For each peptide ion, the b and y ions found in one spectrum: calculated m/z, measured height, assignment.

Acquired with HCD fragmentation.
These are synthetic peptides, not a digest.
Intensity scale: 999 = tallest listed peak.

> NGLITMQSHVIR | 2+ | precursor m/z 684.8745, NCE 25
#1 (172.072, 160) <b2>
#2 (175.119, 110) <y1>
#3 (285.156, 819) <b3>
#4 (288.203, 70) <y2>
#5 (387.271, 70) <y3>
#6 (398.240, 170) <b4>
#7 (435.734, 20) <y7^2>
#8 (486.258, 120) <y8^2>
#9 (499.287, 70) <b5>
#10 (524.330, 90) <y4>
#11 (542.800, 280) <y9^2>
#12 (599.342, 150) <y10^2>
#13 (611.362, 170) <y5>
#14 (627.853, 130) <y11^2>
#15 (739.421, 230) <y6>
#16 (758.387, 10) <b7>
#17 (870.461, 230) <y7>
#18 (971.509, 999) <y8>
#19 (982.477, 30) <b9>
#20 (1081.546, 50) <b10>
#21 (1084.593, 589) <y9>
#22 (1194.630, 60) <b11>
#23 (1197.677, 10) <y10>

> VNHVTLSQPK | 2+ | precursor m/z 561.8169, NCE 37
#1 (147.113, 160) <y1>
#2 (214.119, 40) <b2>
#3 (244.166, 999) <y2>
#4 (276.150, 20) <b5^2>
#5 (351.178, 669) <b3>
#6 (372.224, 30) <y3>
#7 (450.246, 120) <b4>
#8 (455.261, 220) <y8^2>
#9 (459.256, 130) <y4>
#10 (512.283, 70) <y9^2>
#11 (551.294, 60) <b5>
#12 (572.340, 90) <y5>
#13 (664.378, 40) <b6>
#14 (673.388, 599) <y6>
#15 (751.410, 30) <b7>
#16 (772.456, 320) <y7>
#17 (879.468, 20) <b8>
#18 (909.515, 70) <y8>

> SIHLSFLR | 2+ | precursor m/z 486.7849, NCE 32
#1 (175.119, 100) <y1>
#2 (201.123, 30) <b2>
#3 (288.203, 20) <y2>
#4 (338.182, 280) <b3>
#5 (386.727, 999) <y6^2>
#6 (435.271, 50) <y3>
#7 (443.269, 30) <y7^2>
#8 (451.266, 30) <b4>
#9 (522.303, 519) <y4>
#10 (635.388, 639) <y5>
#11 (772.446, 310) <y6>

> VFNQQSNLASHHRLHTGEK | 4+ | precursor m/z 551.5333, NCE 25
#1 (147.113, 24) <y1>
#2 (247.144, 207) <b2>
#3 (361.187, 37) <b3>
#4 (424.890, 24) <y11^3>
#5 (462.585, 24) <y12^3>
#6 (489.246, 24) <b4>
#7 (500.599, 24) <y13^3>
#8 (529.610, 85) <y14^3>
#9 (557.797, 24) <y9^2>
#10 (572.296, 73) <y15^3>
#11 (601.313, 85) <y10^2>
#12 (614.982, 97) <y16^3>
#13 (617.304, 24) <b5>
#14 (636.831, 183) <y11^2>
#15 (652.996, 999) <y17^3>
#16 (686.340, 24) <b18^3>
#17 (693.373, 110) <y12^2>
#18 (702.019, 353) <y18^3>
#19 (750.395, 73) <y13^2>
#20 (793.911, 110) <y14^2>
#21 (818.379, 24) <b7>
#22 (857.940, 122) <y15^2>
#23 (921.970, 12) <y16^2>

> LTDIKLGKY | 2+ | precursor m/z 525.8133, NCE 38
#1 (182.081, 589) <y1>
#2 (215.139, 539) <b2>
#3 (304.692, 50) <y5^2>
#4 (310.176, 350) <y2>
#5 (330.166, 859) <b3>
#6 (361.234, 170) <y6^2>
#7 (367.198, 609) <y3>
#8 (418.747, 100) <y7^2>
#9 (435.276, 20) <b8^2>
#10 (443.250, 80) <b4>
#11 (469.271, 340) <y8^2>
#12 (480.282, 829) <y4>
#13 (571.345, 649) <b5>
#14 (608.377, 999) <y5>
#15 (684.429, 100) <b6>
#16 (721.461, 609) <y6>
#17 (741.451, 40) <b7>
#18 (836.488, 679) <y7>
#19 (869.545, 10) <b8>
#20 (937.535, 549) <y8>

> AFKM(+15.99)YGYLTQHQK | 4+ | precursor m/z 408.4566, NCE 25
#1 (147.113, 320) <y1>
#2 (206.619, 50) <y3^2>
#3 (219.113, 160) <b2>
#4 (247.625, 50) <b4^2>
#5 (275.171, 150) <y2>
#6 (306.500, 30) <y7^3>
#7 (321.172, 240) <y5^2>
#8 (347.208, 80) <b3>
#9 (377.714, 470) <y6^2>
#10 (412.230, 290) <y3>
#11 (439.199, 30) <b7^2>
#12 (459.246, 310) <y7^2>
#13 (471.571, 999) <y11^3>
#14 (487.756, 360) <y8^2>
#15 (494.243, 40) <b4>
#16 (520.594, 969) <y12^3>
#17 (540.289, 250) <y4>
#18 (569.288, 220) <y9^2>
#19 (641.337, 939) <y5>
#20 (642.806, 310) <y10^2>
#21 (657.307, 20) <b5>
#22 (706.853, 40) <y11^2>
#23 (714.328, 30) <b6>
#24 (754.421, 270) <y6>
#25 (877.391, 40) <b7>
#26 (917.484, 50) <y7>
#27 (974.505, 30) <y8>